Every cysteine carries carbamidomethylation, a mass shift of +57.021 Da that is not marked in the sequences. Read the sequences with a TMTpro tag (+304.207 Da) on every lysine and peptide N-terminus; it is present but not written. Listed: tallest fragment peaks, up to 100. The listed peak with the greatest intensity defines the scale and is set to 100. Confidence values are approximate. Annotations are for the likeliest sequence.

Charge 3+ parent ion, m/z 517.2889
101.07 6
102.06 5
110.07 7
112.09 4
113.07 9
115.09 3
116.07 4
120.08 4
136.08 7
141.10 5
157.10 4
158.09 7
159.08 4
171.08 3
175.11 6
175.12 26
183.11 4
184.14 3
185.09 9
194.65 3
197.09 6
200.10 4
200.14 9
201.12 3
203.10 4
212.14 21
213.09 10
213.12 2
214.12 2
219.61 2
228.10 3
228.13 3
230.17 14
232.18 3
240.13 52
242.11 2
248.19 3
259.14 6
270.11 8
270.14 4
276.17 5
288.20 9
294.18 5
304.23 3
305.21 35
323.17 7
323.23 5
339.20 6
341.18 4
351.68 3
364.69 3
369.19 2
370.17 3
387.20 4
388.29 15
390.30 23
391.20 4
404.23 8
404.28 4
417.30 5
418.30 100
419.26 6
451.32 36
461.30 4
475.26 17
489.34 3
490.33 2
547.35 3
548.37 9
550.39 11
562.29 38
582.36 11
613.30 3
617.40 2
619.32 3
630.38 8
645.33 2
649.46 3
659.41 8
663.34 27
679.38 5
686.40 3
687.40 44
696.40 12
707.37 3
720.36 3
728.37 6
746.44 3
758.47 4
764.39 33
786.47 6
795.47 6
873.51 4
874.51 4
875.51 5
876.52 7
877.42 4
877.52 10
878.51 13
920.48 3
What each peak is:
m/z 418.30: b1
m/z 687.40: b4
m/z 562.29: y5
m/z 305.21: tag ion
m/z 764.39: y7
m/z 663.34: y6
m/z 175.12: y1
m/z 390.30: a1
m/z 475.26: y4
m/z 213.09: int PN(deam)
m/z 185.09: int PN(deam)-CO
m/z 630.38: b3
m/z 270.11: int PN(deam)G
m/z 404.23: y3
m/z 659.41: a4
m/z 158.09: y1-NH3
m/z 323.17: y6-H2O^2+
m/z 175.11: int TT-CO
m/z 259.14: y2-NH3
m/z 101.07: imm Q
m/z 786.47: b5
m/z 276.17: y2
m/z 112.09: imm R-NH3
m/z 758.47: a5
m/z 203.10: int TT
m/z 157.10: int GV
m/z 183.11: int VT-H2O
m/z 200.10: int AQ
m/z 387.20: y3-NH3
m/z 159.08: int SA
m/z 201.12: int VT
m/z 920.48: y9
m/z 645.33: y6-H2O
Best candidate: LPN(deam)GVTTSAQTR
Conf.: 0.98
Modified residues: deamidation on N3; Precursor error: +1.1 ppm; Explained intensity: 52%; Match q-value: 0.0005; Precursor neutral mass: 1548.845 Da; Residues the ladder does not order: P2-N3

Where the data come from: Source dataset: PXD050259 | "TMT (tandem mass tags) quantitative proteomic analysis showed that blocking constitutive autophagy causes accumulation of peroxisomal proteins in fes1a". Derived from Arabidopsis thaliana. Sample details: material: seedlings; medium: MS solid medium. The protease used was trypsin. Fragmentation by HCD; spectra measured on Q Exactive HF.